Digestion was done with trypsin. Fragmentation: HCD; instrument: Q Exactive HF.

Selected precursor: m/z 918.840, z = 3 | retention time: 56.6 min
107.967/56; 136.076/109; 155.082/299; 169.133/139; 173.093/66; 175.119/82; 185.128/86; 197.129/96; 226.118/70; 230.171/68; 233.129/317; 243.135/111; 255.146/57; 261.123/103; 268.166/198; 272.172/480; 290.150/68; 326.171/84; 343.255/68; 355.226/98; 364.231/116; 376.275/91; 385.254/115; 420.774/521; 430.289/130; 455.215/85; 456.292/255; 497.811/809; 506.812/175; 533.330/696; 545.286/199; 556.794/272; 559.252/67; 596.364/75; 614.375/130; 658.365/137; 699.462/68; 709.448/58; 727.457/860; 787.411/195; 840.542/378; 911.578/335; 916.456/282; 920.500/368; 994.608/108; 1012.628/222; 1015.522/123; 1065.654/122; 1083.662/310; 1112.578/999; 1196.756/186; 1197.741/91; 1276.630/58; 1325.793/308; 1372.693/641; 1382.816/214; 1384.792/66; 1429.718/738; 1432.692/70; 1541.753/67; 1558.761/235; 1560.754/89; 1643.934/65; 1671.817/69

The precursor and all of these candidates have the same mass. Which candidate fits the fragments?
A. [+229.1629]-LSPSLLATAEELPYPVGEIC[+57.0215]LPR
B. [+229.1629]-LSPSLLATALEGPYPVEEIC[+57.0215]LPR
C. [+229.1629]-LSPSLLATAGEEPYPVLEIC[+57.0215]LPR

[+229.1629]-LSPSLLATALEGPYPVEEIC[+57.0215]LPR, labeled B. Per candidate, the matched b and y ions number 15 for A, 24 for B and 15 for C.

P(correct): 0.99
Peaks accounted for:
- immonium Y, 136.076
- int. GP, 155.082
- int. PV-CO, 169.133
- int. AT, 173.093
- y1, 175.119
- int. LA, 185.128
- int. PV, 197.129
- whole tag, 230.171
- int. PY-CO, 233.129
- int. LE, 243.135
- y2-NH3, 255.146
- int. PY, 261.123
- y2, 272.172
- int. PVE, 326.171
- b1, 343.255
- y3, 385.254
- b2, 430.289
- int. PVEE, 455.215
- y4, 545.286
- y9^2, 556.794
- b4-H2O, 596.364
- b4, 614.375
- y5, 658.365
- a5, 699.462
- b5-H2O, 709.448
- b5, 727.457
- y6, 787.411
- b6, 840.542
- b7, 911.578
- y7, 916.456
- b8-H2O, 994.608
- b8, 1012.628
- y8, 1015.522
- b9-H2O, 1065.654
- b9, 1083.662
- y9, 1112.578
- b10, 1196.756
- b11, 1325.793
- y11, 1372.693
- b12, 1382.816
- y12, 1429.718
- y13, 1558.761